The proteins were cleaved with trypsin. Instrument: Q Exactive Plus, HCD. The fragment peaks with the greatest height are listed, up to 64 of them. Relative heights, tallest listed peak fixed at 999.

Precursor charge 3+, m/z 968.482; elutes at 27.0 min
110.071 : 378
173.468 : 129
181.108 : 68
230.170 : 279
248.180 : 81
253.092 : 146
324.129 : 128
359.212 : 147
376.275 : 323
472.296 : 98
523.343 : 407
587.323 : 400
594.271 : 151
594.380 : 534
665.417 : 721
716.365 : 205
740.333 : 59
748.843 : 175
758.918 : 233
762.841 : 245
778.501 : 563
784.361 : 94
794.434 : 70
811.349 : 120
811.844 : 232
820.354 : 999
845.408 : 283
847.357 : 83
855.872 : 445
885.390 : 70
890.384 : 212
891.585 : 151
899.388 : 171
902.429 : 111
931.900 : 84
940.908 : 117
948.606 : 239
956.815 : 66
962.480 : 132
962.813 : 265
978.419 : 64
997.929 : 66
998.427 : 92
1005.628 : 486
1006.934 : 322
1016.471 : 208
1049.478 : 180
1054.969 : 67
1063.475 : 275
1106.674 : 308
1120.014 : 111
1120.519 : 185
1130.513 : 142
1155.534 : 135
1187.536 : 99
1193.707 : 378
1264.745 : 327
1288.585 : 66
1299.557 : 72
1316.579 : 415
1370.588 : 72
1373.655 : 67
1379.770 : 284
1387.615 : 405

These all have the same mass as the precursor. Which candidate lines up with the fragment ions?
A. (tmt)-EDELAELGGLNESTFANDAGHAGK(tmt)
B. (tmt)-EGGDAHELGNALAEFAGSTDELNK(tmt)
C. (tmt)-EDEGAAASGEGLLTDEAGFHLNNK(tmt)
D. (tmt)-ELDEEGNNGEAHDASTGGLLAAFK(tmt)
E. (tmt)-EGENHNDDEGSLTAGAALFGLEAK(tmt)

Which one? D, (tmt)-ELDEEGNNGEAHDASTGGLLAAFK(tmt).

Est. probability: 99%
What each peak is:
110.071  Imm-H
230.170  tag ion
253.092  HD internal
324.129  AHD internal
359.212  b1
376.275  y1
472.296  b2
523.343  y2
587.323  b3
594.380  y3
665.417  y4
716.365  b4
758.918  y13^2
762.841  b12^2
778.501  y5
794.434  y14^2
811.349  b13-H2O^2
811.844  b13-NH3^2
820.354  b13^2
845.408  b5
847.357  b14-NH3^2
855.872  b14^2
890.384  b15-H2O^2
891.585  y6
899.388  b15^2
902.429  b6
940.908  b16-H2O^2
948.606  y7
962.480  parent-H2O^3
962.813  parent-NH3^3
978.419  b17^2
997.929  b18-H2O^2
998.427  b18-NH3^2
1005.628  y8
1006.934  b18^2
1016.471  b7
1054.969  b19-NH3^2
1063.475  b19^2
1106.674  y9
1120.014  b20^2
1120.519  b20^2 iso1
1130.513  b8
1155.534  b21^2
1187.536  b9
1193.707  y10
1264.745  y11
1288.585  a10
1299.557  b10-NH3
1316.579  b10
1370.588  b11-NH3
1379.770  y12
1387.615  b11